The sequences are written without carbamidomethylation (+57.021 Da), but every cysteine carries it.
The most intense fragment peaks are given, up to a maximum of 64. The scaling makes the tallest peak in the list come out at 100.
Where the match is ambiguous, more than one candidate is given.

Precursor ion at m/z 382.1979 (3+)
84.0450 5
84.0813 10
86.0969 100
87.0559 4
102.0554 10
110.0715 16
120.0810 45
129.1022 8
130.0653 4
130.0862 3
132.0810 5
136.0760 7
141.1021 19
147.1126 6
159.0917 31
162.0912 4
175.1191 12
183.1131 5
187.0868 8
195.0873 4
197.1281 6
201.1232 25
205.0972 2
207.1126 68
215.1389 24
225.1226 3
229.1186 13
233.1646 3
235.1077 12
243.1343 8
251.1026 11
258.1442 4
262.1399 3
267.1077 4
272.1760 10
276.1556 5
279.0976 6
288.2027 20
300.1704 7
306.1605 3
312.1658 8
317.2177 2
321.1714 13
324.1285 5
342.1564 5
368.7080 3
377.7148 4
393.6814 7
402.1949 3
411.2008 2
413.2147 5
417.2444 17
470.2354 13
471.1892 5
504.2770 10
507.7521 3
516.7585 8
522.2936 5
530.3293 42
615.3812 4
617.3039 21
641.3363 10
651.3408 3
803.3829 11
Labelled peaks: 147.1126: y1 +K | 276.1556: y2 +E | 413.2147: y3 +H | 207.1126: y3 2+ | 470.2354: y4 +G | 617.3039: y5 +F | 803.3829: y6 +W | 402.1949: y6 2+ | 306.1605: y7 3+ +L | 229.1186: b2 +VE | 129.1022: y1-H2O | 130.0862: y1-NH3 | 258.1442: y2-H2O | 393.6814: y6-NH3 2+ | 201.1232: a2 | 195.0873: internal GH | 205.0972: internal FG | 215.1389: internal EL-CO | 225.1226: internal EL-H2O | 243.1343: internal EL | 267.1077: internal HE | 272.1760: internal LW-CO | 300.1704: internal LW | 324.1285: internal GHE | 342.1564: internal FGH | 84.0450: imm. E-H2O | 84.0813: imm. K-NH3 | 86.0969: imm. L/I | 102.0554: imm. E | 110.0715: imm. H | 120.0810: imm. F | 159.0917: imm. W
Leading candidate: VELWFGHEK
Confidence: 99%
Lower-ranked matches: nothing close
Molecular formula: C55H77N13O14; Explained intensity: 64%; Bond coverage: 7 of 8; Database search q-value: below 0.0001; Taxon: Nematostella vectensis; Observed mass: 1143.572 Da

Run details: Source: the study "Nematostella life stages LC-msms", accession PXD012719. Taxonomy: Nematostella vectensis. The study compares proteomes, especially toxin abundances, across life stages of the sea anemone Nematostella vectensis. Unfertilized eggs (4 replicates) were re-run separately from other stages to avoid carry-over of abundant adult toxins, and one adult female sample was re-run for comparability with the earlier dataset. Enzyme: trypsin. Fragmentation was carried out by HCD, with Q Exactive as the instrument.